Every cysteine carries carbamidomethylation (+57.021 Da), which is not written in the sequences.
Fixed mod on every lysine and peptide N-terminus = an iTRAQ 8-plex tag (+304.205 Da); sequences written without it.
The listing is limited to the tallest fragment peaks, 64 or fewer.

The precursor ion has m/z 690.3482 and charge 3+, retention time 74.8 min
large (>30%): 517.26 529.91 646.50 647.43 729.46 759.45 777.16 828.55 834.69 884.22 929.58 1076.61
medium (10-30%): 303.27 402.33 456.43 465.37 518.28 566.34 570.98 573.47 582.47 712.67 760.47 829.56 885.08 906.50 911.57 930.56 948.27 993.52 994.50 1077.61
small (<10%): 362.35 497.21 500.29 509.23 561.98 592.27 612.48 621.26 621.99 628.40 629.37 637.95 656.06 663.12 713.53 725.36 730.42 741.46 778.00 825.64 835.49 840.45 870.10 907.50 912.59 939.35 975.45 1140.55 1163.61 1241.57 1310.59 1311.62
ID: GFGYVTFSM[Oxidation]LEDVQR
How sure: 99%
Chemical formula: C86[13C]7H141N22[15N]O28S | Calculated monoisotopic mass: 2068.0242 Da | Share of listed intensity explained: 90% | Bond coverage: 14 of 14 | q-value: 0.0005 | Neutral mass: 2068.023 Da
Fragment assignments:
303.27 → y2
402.33 → y3
517.26 → y4
646.50 → y5
759.45 → y6
906.50 → y7
993.52 → y8
497.21 → y8++
1140.55 → y9
570.98 → y9++
1241.57 → y10
621.26 → y10++
362.35 → b1
509.23 → b2
566.34 → b3
729.46 → b4
828.55 → b5
929.58 → b6
465.37 → b6++
1076.61 → b7
1163.61 → b8
582.47 → b8++
1310.59 → b9
656.06 → b9++
712.67 → b10++
777.16 → b11++
834.69 → b12++
884.22 → b13++
948.27 → b14++
500.29 → y4-NH3
628.40 → y5-H2O
741.46 → y6-H2O
975.45 → y8-H2O
561.98 → y9-H2O++
612.48 → y10-H2O++
911.57 → b6-H2O
529.91 → b7-H2O++
573.47 → b8-H2O++
825.64 → b12-H2O++
518.28 → y4 13C
647.43 → y5 13C
730.42 → b4 13C
760.47 → y6 13C
829.56 → b5 13C
907.50 → y7 13C
912.59 → b6-H2O 13C
930.56 → b6 13C
994.50 → y8 13C
1077.61 → b7 13C
1311.62 → b9 13C

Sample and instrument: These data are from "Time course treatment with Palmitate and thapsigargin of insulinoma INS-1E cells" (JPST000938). The sample derives from Rattus rattus. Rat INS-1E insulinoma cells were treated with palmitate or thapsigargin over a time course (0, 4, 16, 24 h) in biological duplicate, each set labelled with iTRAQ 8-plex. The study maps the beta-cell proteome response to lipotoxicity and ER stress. Experimental condition: material: INS-1E insulinoma cells; strain: INS-1E. Enzyme used for proteolysis: trypsin. Acquisition: CID on LTQ Orbitrap Velos. Expect fragment mass errors of up to 0.5 m/z.